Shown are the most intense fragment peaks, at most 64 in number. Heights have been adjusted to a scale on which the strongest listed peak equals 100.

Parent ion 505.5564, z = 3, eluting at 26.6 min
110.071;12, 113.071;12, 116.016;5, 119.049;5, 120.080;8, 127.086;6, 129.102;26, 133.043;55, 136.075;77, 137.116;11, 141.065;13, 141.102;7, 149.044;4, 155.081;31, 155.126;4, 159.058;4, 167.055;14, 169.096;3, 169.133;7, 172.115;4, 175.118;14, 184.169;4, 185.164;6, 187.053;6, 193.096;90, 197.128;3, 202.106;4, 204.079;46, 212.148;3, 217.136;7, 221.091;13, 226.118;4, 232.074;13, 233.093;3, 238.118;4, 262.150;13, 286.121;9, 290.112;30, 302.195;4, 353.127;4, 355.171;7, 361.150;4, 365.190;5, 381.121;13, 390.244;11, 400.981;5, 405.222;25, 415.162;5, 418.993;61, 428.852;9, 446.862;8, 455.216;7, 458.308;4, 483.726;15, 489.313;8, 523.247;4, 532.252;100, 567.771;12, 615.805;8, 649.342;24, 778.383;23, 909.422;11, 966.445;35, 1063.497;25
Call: GYC(cam)APGMEC(cam)VKSR [0.99]
Calculated monoisotopic mass: 1513.6476 Da; Precursor error: -0.1 ppm; Backbone bonds with an ion: 11 of 12; Source protein: Insulin-like growth factor-binding protein 7 (IGFBP7, Q16270); Protein's organism: Homo sapiens; Measured neutral mass: 1513.647 Da
Interpreted peaks:
- internal-PG-CO, 127.09
- imm C(cam), 133.04
- imm Y, 136.08
- internal-AP-CO, 141.10
- internal-PG, 155.08
- internal-AP, 169.10
- y1, 175.12
- a2, 193.10
- internal-C(cam)A-CO, 204.08
- b2, 221.09
- internal-APG, 226.12
- internal-C(cam)A, 232.07
- y2, 262.15
- internal-PGM, 286.12
- a3, 353.13
- b3, 381.12
- y3, 390.24
- internal-PGME, 415.16
- y7^2+, 455.22
- y8^2+, 483.73
- y4, 489.31
- y9-H2O^2+, 523.25
- y9^2+, 532.25
- y10^2+, 567.77
- y5, 649.34
- y6, 778.38
- y7, 909.42
- y8, 966.45
- y9, 1063.50

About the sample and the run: Organism(s): Homo sapiens. Experimental condition: strain: MDA-MB-231; material: conditioned medium (secretome); method: SILAC, Q Exactive. The proteins were cleaved with trypsin. Fragmentation technique: HCD.